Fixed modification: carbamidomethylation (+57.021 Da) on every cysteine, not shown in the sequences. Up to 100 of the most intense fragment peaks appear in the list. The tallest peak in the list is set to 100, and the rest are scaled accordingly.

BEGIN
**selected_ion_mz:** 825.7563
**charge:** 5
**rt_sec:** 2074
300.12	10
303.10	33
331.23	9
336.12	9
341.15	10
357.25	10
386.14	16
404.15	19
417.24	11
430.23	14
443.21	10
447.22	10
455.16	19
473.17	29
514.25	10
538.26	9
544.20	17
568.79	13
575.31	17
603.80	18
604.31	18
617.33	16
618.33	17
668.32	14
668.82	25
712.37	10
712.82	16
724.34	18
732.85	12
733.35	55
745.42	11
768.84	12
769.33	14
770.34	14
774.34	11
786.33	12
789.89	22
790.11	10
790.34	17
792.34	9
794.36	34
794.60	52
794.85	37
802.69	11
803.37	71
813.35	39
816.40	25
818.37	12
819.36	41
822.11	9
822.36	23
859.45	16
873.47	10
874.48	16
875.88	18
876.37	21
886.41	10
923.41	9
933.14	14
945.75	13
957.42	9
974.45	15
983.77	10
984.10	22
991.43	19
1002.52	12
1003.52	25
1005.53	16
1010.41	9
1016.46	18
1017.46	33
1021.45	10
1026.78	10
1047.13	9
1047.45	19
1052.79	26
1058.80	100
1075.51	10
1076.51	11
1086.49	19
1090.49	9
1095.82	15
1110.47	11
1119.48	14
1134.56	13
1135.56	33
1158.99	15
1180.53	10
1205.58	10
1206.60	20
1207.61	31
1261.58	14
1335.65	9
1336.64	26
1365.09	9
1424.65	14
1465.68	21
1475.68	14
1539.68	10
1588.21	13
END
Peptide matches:
1) (+42.01)-METSASSSQPQDNSQVHRETEDVDYGETDFHKQDGK [0.90]
Chemical formula: C168H254N50O70S
Mass error: -3.0 ppm
Explained intensity: 24%
Source protein: Transmembrane protein 40 (TMEM40, Q8WWA1)
Residues whose order the peaks leave open: M1-E2, S4-Q9, P10-Q11, D12-V16, H17-V23, G26-E27, T28-D29, Q33-K36
Ion assignments:
b2+ 303.10
int. DYG 336.12
int. PQD 341.15
b3-H2O+ 386.14
b3+ 404.15
y7++ 430.23
y4+ 447.22
b4-H2O+ 473.17
y9++ 538.26
b5-H2O+ 544.20
y5+ 575.31
y6+ 712.37
y12++ 712.82
y13++ 770.34
y20+++ 802.69
precursor-NH3^5 822.36
y7+ 859.45
y25+++ 983.77
y27+++ 1058.80
y9+ 1075.51
y9+ isotope 1076.51
y11+ 1261.58
y12+ 1424.65
y13+ 1539.68

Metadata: This sample is of Homo sapiens origin. Recorded for this sample: clinical group: rheumatoid arthritis; material: CD8+ T cells; method: LC-MS/MS Q Exactive. For digestion, trypsin was used. Ions fragmented via HCD.